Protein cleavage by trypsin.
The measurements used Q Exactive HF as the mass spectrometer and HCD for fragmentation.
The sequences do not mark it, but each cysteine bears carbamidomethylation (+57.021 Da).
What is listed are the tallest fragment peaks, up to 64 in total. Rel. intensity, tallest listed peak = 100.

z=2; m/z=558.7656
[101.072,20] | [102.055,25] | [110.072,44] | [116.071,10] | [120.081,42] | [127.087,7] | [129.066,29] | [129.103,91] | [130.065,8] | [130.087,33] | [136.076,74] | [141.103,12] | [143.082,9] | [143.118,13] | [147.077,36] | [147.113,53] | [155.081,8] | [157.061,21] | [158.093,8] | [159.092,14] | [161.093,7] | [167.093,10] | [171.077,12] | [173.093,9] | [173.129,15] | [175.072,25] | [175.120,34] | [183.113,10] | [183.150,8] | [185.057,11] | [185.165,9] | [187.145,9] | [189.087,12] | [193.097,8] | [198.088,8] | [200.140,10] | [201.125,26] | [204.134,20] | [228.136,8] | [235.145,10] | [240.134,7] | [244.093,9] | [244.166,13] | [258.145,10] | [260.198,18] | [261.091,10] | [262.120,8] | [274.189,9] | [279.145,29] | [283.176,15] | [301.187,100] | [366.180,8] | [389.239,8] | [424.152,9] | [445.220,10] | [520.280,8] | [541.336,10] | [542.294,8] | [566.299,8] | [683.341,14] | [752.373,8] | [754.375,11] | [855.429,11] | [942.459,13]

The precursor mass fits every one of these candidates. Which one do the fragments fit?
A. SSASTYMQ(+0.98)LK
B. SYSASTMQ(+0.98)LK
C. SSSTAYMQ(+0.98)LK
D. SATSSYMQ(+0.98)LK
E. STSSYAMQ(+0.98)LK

C, which is SSSTAYMQ(+0.98)LK. Matched fragment ions of the b and y series: 7 for A, 4 for B, 9 for C, 5 for D and 6 for E.

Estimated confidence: 0.99
What each peak is:
| m/z | ion |
|---|---|
| 129.103 | y1-H2O |
| 130.087 | y1-NH3 |
| 136.076 | immonium Y |
| 147.077 | a2 |
| 147.113 | y1 |
| 157.061 | b2-H2O |
| 175.072 | b2 |
| 244.093 | b3-H2O |
| 260.198 | y2 |
| 389.239 | y3 |
| 424.152 | int YMQ(+0.98) |
| 520.280 | y4 |
| 683.341 | y5 |
| 754.375 | y6 |
| 855.429 | y7 |
| 942.459 | y8 |